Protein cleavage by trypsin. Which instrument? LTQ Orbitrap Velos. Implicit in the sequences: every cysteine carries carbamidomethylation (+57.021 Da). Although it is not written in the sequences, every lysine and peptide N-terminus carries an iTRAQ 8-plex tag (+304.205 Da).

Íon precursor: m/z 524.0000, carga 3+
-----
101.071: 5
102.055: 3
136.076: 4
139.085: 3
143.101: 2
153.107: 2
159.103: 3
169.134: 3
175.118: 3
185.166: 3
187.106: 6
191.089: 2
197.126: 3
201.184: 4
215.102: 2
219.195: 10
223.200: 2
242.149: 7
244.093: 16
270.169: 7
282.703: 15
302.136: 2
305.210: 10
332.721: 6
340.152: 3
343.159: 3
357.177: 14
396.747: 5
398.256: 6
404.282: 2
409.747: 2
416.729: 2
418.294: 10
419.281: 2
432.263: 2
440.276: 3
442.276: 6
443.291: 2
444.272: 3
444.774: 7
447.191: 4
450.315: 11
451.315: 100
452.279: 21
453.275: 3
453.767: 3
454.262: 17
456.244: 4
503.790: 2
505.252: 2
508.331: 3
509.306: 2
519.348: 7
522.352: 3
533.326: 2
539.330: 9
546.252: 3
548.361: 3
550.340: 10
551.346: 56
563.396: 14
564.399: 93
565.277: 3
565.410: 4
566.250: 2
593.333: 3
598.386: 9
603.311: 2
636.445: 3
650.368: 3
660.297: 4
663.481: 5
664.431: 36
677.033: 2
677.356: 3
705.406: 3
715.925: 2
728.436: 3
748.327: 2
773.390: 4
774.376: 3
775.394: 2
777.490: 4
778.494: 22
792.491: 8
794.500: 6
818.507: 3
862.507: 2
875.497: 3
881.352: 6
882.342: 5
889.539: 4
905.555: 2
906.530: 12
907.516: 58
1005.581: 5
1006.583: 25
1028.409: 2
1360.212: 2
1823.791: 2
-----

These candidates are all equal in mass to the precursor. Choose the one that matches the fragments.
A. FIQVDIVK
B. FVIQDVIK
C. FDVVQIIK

Option: B; peptide: FVIQDVIK. Ion matches (b and y): 6 for A, 10 for B and 5 for C.

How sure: 0.99
Identified fragments:
y1+	451.315
y2+	564.399
y2++	282.703
y4+	778.494
b1+	452.279
b2+	551.346
b3+	664.431
b4+	792.491
b5+	907.516
b6+	1006.583
y5-H2O++	444.774
DV-CO internal	187.106
DV internal	215.102
IQ internal	242.149
QD internal	244.093
QDV internal	343.159
IQD internal	357.177
VIQD internal	456.244
Q immonium	101.071
cleaved tag	305.210